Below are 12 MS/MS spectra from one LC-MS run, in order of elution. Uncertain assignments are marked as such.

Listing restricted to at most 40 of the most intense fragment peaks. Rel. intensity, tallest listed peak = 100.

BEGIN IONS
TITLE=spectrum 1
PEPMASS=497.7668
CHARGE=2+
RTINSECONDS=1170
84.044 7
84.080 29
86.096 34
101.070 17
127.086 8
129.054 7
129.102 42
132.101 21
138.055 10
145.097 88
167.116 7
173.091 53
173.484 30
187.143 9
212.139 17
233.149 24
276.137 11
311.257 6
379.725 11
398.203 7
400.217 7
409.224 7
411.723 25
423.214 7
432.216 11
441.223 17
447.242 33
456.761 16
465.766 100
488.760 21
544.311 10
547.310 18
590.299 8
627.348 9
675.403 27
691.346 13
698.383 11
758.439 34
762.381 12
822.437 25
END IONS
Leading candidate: TAM[+15.9949]KKGETL (good, 95%)
Interpreted peaks:
mz,ion
465.77,precursor-CH4SO++
145.10,a2
173.09,b2
758.44,y7-CH4SO
86.10,imm L/I
447.24,y8++
84.08,imm K-NH3
675.40,y6
822.44,y7
411.72,y7++
233.15,y2
132.10,y1
488.76,precursor-H2O++
547.31,y5
762.38,b7
698.38,b7-CH4SO
379.73,y7-CH4SO++
432.22,b8++
276.14,int M[+15.9949]K
423.21,b8-H2O++
84.04,imm E-H2O

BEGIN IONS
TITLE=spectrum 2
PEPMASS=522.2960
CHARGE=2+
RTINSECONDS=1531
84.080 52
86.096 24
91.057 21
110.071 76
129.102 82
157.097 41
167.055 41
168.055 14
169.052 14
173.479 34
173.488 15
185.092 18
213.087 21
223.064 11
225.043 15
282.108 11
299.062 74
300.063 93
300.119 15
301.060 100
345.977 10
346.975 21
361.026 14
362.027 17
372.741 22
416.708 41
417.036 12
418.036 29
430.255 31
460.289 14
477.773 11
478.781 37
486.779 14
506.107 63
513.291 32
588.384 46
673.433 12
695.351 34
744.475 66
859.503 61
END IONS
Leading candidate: SPDGVKRITA (firm, 98%)
Interpreted peaks:
mz,ion
744.48,y7
859.50,y8
84.08,imm K-NH3
588.38,y5
157.10,a2
478.78,y9++
513.29,precursor-H2O++
430.26,y8++
86.10,imm L/I
372.74,y7++
185.09,b2
300.12,b3
460.29,y4
282.11,b3-H2O
477.77,b9++

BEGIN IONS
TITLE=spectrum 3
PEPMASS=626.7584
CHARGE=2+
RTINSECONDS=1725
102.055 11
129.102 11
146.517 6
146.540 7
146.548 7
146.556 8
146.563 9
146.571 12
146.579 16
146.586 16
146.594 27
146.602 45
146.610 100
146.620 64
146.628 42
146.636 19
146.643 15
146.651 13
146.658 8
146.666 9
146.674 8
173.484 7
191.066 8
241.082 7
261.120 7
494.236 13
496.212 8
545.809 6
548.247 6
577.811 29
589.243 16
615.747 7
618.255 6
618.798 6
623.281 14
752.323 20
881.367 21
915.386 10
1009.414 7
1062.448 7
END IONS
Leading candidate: GGEQEEERFDG (firm, 99%)
Interpreted peaks:
mz,ion
881.37,y7
752.32,y6
589.24,b10++
623.28,y5
494.24,y4
102.06,imm E
915.39,b8
191.07,y2
496.21,y8-H2O++
1009.41,y8
1062.45,b9
618.26,precursor-NH3++

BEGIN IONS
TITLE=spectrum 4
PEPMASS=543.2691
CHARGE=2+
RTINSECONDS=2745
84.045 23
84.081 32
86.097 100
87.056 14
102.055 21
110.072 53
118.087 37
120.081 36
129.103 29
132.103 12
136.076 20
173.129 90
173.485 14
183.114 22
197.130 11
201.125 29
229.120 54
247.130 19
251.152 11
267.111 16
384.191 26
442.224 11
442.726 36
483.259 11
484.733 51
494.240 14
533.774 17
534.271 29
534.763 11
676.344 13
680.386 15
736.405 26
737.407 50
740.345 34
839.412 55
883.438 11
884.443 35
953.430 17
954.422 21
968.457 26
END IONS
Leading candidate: VM[+15.9949]HLQDVEV (fair, 70%)
Interpreted peaks:
mz,ion
86.10,imm L/I
839.41,b7
229.12,y2-H2O
110.07,imm H
484.73,b8++
118.09,y1
740.35,b6
534.27,precursor-H2O++
968.46,b8
84.05,imm E-H2O
183.11,b2-CH4SO
102.06,imm E
247.13,y2
494.24,int HLQD
676.34,b6-CH4SO
251.15,int HL
534.76,precursor-NH3++
Probably co-isolated: SLM[+15.9949]GPVVHEV, charge 2, m/z 542.28; its peaks: b2 201.13, y3 384.19, y4 483.26, y7 736.41, y8 883.44

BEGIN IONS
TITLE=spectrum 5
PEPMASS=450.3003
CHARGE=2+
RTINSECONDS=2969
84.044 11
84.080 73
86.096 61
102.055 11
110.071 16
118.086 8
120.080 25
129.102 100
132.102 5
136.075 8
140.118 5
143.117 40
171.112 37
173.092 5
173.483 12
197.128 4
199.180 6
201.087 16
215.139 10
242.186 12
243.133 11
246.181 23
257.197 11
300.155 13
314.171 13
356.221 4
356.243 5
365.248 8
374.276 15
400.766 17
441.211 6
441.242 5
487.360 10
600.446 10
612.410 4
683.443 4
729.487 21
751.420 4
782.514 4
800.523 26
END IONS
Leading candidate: VAEIIKKV (firm, 98%)
Interpreted peaks:
mz,ion
84.08,imm K-NH3
86.10,imm L/I
143.12,a2
171.11,b2
800.52,y7
246.18,y2
729.49,y6
400.77,y7++
201.09,int AE
374.28,y3
314.17,int AEI
300.16,b3
242.19,int IK
257.20,int KK
243.13,int EI
84.04,imm E-H2O
102.06,imm E
487.36,y4
600.45,y5
215.14,int EI-CO
365.25,y6++
118.09,y1
173.09,int AE-CO
356.24,y6-H2O++
356.22,int EII
782.51,b7

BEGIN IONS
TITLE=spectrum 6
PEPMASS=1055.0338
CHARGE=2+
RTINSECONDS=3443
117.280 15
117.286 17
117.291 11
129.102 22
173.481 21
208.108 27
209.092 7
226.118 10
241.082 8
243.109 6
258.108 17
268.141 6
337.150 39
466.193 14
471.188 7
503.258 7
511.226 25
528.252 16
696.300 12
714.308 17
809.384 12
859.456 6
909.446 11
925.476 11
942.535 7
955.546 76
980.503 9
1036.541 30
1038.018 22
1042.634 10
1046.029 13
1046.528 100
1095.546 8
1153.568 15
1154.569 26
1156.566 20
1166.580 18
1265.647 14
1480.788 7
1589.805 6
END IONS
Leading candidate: none found

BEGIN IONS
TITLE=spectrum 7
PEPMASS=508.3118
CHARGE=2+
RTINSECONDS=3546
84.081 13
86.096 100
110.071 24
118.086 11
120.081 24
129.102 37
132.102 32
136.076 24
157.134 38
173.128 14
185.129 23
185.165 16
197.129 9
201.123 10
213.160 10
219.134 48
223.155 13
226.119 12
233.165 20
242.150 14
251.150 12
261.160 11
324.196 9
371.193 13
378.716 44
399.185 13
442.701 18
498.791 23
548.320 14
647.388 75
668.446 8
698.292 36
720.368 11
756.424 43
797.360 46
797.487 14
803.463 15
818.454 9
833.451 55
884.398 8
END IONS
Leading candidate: VLSRLVETV (tentative, 60%); VLSRLVESL (speculative, 15%)
Interpreted peaks, assuming the first:
mz,ion
86.10,imm L/I
219.13,y2
185.17,a2
803.46,y7
797.49,b7
118.09,y1
201.12,y2-H2O
213.16,b2
668.45,b6
Probably co-isolated: ALGEPLYRV, charge 2, m/z 509.29; its peaks: b2 185.13, b3 242.15, b4 371.19, y5 647.39, y7 833.45

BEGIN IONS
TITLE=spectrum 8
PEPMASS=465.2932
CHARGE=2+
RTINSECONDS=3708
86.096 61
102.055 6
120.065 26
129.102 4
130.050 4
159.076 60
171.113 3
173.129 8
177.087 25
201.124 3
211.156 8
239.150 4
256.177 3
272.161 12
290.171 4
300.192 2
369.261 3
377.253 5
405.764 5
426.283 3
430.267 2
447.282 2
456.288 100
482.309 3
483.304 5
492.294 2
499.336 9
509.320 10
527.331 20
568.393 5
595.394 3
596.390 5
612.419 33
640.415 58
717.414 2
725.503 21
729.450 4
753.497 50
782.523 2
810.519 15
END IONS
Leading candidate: RVIGTLLGT (firm, 98%)
Interpreted peaks:
mz,ion
456.29,precursor-H2O++
86.10,imm L/I
159.08,y2-H2O
640.42,b6
753.50,b7
612.42,a6
120.07,y1
177.09,y2
725.50,a7
527.33,b5
810.52,b8
272.16,y3-H2O
509.32,b5-H2O
499.34,a5
102.06,y1-H2O
405.76,b8++
377.25,b7++
290.17,y3
239.15,b2-NH3
426.28,b4
369.26,b3
256.18,b2
171.11,int IG
782.52,a8

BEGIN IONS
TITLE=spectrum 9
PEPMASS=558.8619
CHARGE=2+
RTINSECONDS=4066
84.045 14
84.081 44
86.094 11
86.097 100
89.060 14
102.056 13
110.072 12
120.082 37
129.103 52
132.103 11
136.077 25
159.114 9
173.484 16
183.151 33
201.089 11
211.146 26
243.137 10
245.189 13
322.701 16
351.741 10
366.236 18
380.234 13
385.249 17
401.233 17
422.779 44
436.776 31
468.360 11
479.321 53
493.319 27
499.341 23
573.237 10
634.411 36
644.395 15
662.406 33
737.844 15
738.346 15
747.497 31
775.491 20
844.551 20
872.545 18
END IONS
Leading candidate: RITKYPLLI (tentative, 50%); RLTKYPLLL (speculative, 35%); RITKYPLLL (speculative, 5%)
Interpreted peaks, assuming the first:
mz,ion
86.10,imm L/I
84.08,imm K-NH3
634.41,a5
662.41,b5
436.78,b7++
493.32,b8++
136.08,imm Y
499.34,b4
844.55,a7
872.55,b7
322.70,b5-H2O++
644.40,b5-H2O
380.23,b6++
245.19,y2
132.10,y1

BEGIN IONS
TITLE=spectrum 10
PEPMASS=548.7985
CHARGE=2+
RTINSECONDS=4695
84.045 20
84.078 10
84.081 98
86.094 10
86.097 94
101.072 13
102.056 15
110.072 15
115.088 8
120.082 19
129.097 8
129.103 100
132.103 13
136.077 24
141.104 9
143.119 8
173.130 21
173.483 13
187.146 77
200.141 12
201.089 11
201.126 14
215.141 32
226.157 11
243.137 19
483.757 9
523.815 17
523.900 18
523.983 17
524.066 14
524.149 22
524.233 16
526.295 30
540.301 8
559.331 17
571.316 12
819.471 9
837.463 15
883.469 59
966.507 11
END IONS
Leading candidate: not identified

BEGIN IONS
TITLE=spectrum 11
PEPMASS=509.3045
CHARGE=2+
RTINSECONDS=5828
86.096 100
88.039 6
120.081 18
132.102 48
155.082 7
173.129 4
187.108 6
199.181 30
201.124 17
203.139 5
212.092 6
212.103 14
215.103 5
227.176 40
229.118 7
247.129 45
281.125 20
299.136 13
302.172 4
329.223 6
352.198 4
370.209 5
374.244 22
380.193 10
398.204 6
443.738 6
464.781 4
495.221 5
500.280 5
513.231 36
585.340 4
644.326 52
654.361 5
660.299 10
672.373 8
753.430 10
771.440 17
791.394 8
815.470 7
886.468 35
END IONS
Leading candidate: not identified
Seems to contain ions of: ILFPGGSVDL, charge 2, m/z 509.28; its peaks: y1 132.10, b2 227.18, y2 247.13, b3 374.24, b6 585.34, y7 644.33, b7 672.37, b8 771.44, y8 791.39, b9 886.47

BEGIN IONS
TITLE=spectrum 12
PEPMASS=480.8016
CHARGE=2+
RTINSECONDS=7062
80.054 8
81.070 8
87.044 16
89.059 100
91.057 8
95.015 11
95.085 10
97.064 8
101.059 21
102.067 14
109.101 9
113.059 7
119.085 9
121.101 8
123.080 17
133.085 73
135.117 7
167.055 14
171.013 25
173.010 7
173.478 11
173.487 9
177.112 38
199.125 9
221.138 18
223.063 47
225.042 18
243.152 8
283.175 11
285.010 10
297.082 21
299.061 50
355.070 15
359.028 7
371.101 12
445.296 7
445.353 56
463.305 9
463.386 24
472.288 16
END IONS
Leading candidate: unknown

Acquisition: The sample was obtained from Homo sapiens. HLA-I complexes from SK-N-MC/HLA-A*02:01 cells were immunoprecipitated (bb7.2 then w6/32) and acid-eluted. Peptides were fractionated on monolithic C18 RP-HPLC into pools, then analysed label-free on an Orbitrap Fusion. Enzyme: none (no digestion step). The spectra come from Orbitrap Fusion, and fragmentation was by HCD.